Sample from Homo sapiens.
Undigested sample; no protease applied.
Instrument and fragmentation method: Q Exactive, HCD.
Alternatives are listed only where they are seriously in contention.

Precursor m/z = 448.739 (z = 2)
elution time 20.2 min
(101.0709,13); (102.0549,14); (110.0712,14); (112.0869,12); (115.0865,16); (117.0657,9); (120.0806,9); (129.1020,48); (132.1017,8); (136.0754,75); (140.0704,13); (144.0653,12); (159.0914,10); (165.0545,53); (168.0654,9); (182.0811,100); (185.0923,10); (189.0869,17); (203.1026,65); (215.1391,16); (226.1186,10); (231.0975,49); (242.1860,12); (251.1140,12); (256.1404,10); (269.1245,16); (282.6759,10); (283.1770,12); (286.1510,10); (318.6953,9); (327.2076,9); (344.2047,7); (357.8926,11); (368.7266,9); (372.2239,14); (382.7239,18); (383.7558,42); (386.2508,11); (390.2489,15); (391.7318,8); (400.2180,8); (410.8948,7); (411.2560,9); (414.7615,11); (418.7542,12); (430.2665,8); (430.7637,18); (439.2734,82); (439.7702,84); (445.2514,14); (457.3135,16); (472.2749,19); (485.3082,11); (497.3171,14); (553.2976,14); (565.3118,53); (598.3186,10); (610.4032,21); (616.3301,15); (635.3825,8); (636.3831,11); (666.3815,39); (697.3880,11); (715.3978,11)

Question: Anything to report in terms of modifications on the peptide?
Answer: None.

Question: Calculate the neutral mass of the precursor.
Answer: First m/z − 1.00728, then × 2: 895.463 Da.

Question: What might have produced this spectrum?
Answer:
* TEIKGSVY - 99%

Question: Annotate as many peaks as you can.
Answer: 102.0549 is imm E, 136.0754 is imm Y, 182.0811 is y1, 203.1026 is a2, 231.0975 is b2, 372.2239 is internal KGSV, 472.2749 is b4, 553.2976 is y5, 598.3186 is b6-H2O, 616.3301 is b6, 666.3815 is y6, 697.3880 is b7-H2O, 715.3978 is b7

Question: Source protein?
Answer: Zinc finger-containing ubiquitin peptidase 1 (ZUP1, Q96AP4), residues 140 to 147.